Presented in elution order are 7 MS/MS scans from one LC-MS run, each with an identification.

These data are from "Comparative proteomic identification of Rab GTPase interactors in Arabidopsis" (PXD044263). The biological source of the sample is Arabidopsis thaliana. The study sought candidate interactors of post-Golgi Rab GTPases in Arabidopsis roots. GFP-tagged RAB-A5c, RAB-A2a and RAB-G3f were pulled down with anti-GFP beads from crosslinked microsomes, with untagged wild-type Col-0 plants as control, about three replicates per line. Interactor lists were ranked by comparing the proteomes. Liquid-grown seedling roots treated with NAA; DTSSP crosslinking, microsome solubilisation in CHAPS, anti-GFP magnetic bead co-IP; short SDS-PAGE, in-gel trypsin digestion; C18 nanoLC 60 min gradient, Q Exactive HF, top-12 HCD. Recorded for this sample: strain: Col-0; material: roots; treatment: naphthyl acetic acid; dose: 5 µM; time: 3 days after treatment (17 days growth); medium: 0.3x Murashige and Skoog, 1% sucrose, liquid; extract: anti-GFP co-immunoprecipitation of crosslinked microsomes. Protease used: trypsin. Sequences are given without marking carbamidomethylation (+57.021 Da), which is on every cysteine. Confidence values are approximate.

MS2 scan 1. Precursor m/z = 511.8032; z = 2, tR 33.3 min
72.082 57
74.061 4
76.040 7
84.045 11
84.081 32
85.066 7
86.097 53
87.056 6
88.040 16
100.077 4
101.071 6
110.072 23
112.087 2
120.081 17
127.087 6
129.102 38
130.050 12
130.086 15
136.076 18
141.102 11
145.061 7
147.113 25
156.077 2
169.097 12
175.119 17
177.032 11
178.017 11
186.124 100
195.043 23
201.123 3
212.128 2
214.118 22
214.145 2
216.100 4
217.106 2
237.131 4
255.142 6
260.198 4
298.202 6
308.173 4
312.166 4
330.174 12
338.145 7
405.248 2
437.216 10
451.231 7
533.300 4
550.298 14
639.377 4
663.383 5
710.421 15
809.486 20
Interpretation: NVVAHELIK 98%
Peak labels:
186.12  a2
72.08  imm(V)
86.10  imm(L/I)
129.10  y1-18
84.08  imm(K-17)
147.11  y1
110.07  imm(H)
214.12  b2
809.49  y7
710.42  y6
130.09  y1-17
84.05  imm(E-18)
437.22  internal-VAHE
451.23  internal-AHEL
338.15  internal-AHE
87.06  a1
639.38  y5
260.20  y2
308.17  internal-VAH
405.25  y7(2+)

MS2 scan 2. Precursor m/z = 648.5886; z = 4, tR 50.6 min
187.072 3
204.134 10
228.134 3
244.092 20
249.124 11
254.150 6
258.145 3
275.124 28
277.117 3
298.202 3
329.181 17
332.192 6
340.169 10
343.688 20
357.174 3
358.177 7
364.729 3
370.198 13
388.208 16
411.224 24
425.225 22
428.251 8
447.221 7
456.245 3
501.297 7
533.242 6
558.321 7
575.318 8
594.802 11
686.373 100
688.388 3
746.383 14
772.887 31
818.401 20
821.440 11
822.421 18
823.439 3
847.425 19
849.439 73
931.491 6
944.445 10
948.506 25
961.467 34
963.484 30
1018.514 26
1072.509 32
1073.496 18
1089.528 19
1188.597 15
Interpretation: HHIIGQYVVGEGLVQNTGNKDQGK 99%
Peak labels:
686.37  b6
849.44  b7
961.47  y9
1072.51  y10-17
772.89  y15(2+)
275.12  b2
948.51  b8
425.23  b7(2+)
244.09  internal-DQ
343.69  b6(2+)
1089.53  y10
847.43  y8
822.42  y16(2+)
388.21  b3
1188.60  y11
746.38  y7
370.20  b3-18
821.44  a7
594.80  y11(2+)
204.13  y2
944.45  y9-17
575.32  y5
501.30  b4
447.22  y4
558.32  b5
332.19  y3
931.49  b8-17
357.17  internal-GEGL
187.07  internal-GE
228.13  internal-VQ

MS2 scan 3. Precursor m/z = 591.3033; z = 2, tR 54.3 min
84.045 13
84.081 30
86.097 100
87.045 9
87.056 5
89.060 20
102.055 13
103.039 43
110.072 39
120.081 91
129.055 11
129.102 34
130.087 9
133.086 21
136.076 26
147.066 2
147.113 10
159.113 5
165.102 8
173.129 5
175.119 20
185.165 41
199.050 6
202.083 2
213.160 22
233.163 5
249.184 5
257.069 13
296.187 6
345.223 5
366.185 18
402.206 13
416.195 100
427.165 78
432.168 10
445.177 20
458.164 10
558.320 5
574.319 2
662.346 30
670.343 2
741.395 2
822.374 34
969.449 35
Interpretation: VLFCSTEIGR 98%
Peak labels:
86.10  imm(L/I)
120.08  imm(F)
185.17  a2
969.45  y8
822.37  y7
662.35  y6
213.16  b2
175.12  y1
102.06  imm(E)
84.05  imm(E-18)
345.22  y3

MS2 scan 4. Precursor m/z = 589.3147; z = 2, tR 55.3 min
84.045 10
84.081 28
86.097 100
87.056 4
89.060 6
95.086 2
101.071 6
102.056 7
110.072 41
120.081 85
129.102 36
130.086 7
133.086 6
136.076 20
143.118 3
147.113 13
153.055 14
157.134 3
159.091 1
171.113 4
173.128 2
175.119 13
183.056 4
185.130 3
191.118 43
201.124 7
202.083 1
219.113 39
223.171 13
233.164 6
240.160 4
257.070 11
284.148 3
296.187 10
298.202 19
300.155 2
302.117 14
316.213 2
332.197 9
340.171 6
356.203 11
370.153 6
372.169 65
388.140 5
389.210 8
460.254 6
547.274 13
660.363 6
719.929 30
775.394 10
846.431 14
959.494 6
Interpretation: AFLADLSAGNAK 99%
Peak labels:
86.10  imm(L/I)
120.08  imm(F)
191.12  a2
219.11  b2
129.10  y1-18
84.08  imm(K-17)
846.43  b9
147.11  y1
547.27  y6
775.39  y8
332.20  b3
389.21  y4
130.09  y1-17
201.12  y2-17
460.25  y5
660.36  y7
87.06  imm(N)
157.13  internal-LA-28
185.13  internal-LA
300.16  internal-LAD

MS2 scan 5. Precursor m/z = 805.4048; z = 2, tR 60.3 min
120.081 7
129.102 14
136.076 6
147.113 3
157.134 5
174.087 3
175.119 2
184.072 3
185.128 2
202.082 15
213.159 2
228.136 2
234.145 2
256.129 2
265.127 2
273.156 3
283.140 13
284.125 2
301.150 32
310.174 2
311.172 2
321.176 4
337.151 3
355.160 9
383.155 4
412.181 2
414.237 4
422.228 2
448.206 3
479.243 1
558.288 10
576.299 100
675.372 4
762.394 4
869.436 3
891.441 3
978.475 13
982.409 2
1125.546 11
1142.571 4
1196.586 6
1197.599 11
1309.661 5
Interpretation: NSVLAFSESVPGTSSK 99%
Peak labels:
576.30  y6
301.15  b3
202.08  b2
129.10  y1-18
283.14  b3-18
978.48  y10
1125.55  y11
558.29  y6-18
120.08  imm(F)
1196.59  y12
1309.66  y13
157.13  internal-LA-28
414.24  b4
762.39  y8
321.18  y3
675.37  y7
273.16  a3
147.11  y1
174.09  a2
184.07  b2-18
891.44  y9
234.15  y2
185.13  internal-LA
256.13  internal-PGT
213.16  internal-VL
422.23  y4
284.13  b3-17
479.24  y5

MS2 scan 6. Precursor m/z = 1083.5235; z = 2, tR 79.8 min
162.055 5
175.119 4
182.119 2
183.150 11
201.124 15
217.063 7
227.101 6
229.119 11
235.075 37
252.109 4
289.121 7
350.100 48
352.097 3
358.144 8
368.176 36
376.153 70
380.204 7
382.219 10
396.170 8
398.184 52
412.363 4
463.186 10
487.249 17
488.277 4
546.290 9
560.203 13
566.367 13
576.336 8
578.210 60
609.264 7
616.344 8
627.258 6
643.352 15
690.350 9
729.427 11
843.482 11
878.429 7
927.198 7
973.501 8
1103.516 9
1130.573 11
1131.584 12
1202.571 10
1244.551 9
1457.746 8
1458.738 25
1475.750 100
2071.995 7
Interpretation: DIM(+15.99)SDIPTFSAENLQNNLK 99%
Peak labels:
1475.75  y13
376.15  b3
578.21  b5
350.10  internal-M(+15.99)SD
235.08  internal-M(+15.99)S
1458.74  y13-17
201.12  a2
560.20  b5-18
1131.58  y10+i
729.43  y6
843.48  y7
1130.57  y10
229.12  b2
463.19  b4
616.34  y5
1457.75  y13-18
358.14  b3-18
217.06  internal-M(+15.99)S-18
488.28  y4

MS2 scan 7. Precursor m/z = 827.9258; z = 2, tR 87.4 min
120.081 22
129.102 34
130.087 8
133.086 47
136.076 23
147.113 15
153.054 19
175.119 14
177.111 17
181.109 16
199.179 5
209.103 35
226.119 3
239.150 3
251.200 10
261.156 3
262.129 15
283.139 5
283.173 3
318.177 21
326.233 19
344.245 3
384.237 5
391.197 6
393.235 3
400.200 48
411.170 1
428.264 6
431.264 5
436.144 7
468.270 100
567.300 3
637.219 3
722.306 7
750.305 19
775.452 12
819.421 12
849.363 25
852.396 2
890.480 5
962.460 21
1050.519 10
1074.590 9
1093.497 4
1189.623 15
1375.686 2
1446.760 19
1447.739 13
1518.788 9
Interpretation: HAAWDALDSLFPVGR 90%
Peak labels:
209.10  b2
120.08  imm(F)
1446.76  y13
181.11  a2
262.13  b3-18
1189.62  y11
175.12  y1
775.45  y7
819.42  p-17(2+)
1074.59  y10
428.26  y4
890.48  y8
1375.69  y12